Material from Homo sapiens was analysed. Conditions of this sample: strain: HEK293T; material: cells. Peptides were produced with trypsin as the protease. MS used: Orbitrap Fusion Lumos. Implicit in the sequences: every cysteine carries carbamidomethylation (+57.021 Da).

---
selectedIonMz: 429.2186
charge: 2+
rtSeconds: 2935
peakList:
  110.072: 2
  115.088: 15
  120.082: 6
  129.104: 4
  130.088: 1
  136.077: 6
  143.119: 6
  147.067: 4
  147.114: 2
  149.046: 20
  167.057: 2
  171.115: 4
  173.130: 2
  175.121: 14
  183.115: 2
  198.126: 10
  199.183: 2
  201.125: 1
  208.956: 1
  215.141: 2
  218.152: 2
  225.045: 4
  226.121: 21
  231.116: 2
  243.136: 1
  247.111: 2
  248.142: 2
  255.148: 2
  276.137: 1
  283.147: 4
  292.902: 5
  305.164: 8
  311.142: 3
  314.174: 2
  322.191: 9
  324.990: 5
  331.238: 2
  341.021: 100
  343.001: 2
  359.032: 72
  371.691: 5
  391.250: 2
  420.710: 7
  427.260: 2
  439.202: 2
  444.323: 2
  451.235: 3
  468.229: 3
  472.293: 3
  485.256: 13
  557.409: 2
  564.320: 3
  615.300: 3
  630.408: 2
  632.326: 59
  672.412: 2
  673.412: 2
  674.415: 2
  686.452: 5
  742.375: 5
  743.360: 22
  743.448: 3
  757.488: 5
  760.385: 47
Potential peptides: {"PQCPVTR": "outside chance, 20%", "QPCPVTR": "outside chance, 15%", "something unlisted": "favoured, 65%"}
These differ by one swap of neighbours.
Measured neutral mass: 856.423 Da
Marked peaks for the first candidate:
* 632.326 = y5
* 760.385 = y6
* 743.360 = y6-NH3
* 226.121 = b2
* 175.121 = y1
* 198.126 = a2
* 420.710 = parent-NH3++
* 371.691 = y6-H2O++
* 742.375 = y6-H2O
* 472.293 = y4
* 615.300 = y5-NH3